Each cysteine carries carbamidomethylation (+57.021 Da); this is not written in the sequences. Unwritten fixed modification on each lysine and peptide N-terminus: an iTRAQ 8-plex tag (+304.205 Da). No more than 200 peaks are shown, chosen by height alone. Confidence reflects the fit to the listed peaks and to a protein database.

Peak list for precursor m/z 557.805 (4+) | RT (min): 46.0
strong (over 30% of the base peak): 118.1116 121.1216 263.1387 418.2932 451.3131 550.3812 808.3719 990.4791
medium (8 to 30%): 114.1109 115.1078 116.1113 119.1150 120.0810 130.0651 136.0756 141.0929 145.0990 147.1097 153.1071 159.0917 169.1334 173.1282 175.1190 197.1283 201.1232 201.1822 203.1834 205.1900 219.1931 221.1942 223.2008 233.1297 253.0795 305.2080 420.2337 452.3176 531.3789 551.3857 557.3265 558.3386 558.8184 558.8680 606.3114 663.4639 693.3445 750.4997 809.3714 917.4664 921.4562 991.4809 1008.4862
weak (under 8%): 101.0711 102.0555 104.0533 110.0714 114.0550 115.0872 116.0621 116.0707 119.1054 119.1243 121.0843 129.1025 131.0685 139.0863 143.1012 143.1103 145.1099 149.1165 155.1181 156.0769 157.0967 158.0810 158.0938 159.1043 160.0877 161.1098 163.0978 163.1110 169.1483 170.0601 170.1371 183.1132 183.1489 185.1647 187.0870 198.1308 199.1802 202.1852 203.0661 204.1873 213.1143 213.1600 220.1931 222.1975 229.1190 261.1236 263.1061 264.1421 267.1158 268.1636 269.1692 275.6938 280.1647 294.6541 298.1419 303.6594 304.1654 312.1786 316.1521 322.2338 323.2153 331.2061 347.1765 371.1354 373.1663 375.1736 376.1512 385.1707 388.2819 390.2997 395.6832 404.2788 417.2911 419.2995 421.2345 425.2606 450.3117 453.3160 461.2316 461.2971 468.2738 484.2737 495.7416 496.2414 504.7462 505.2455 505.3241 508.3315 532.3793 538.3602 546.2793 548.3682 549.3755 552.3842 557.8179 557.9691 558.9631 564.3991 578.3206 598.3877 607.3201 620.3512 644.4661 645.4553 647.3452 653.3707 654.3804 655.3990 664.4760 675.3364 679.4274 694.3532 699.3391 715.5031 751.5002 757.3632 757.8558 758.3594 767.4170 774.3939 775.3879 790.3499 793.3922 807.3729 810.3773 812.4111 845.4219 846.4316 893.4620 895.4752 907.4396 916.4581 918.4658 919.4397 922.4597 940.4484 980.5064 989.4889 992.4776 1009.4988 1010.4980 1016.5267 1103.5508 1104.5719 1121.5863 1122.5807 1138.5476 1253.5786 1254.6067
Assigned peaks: y1 = 175.1190, y2 = 312.1786, y3 = 425.2606, y5 = 653.3707, y6 = 767.4170, y7 = 895.4752, y9 = 1138.5476, y10 = 1253.5786, y12^2 = 757.3632, b1 = 418.2932, b2 = 531.3789, b3 = 644.4661, b4 = 715.5031, y1-NH3 = 158.0938, a1 = 390.2997, immonium Q = 101.0711, immonium E = 102.0555, immonium H = 110.0714, immonium Y = 136.0756, tag reporter = 114.1109, tag reporter = 115.1078, tag reporter = 116.1113, tag reporter = 118.1116, tag reporter = 119.1054, tag reporter = 119.1150, tag reporter = 121.1216, b1 isotope = 419.2995, b2 isotope = 532.3793
Likeliest peptide: IILAPYDNEQNDLLHR (confidence 75%)
Neutral mass: 2227.191 Da

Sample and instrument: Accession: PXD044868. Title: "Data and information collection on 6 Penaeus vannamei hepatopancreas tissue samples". Origin (species): Penaeus vannamei. Enzymatic digestion was performed using trypsin. Instrument for these spectra: Q Exactive HF.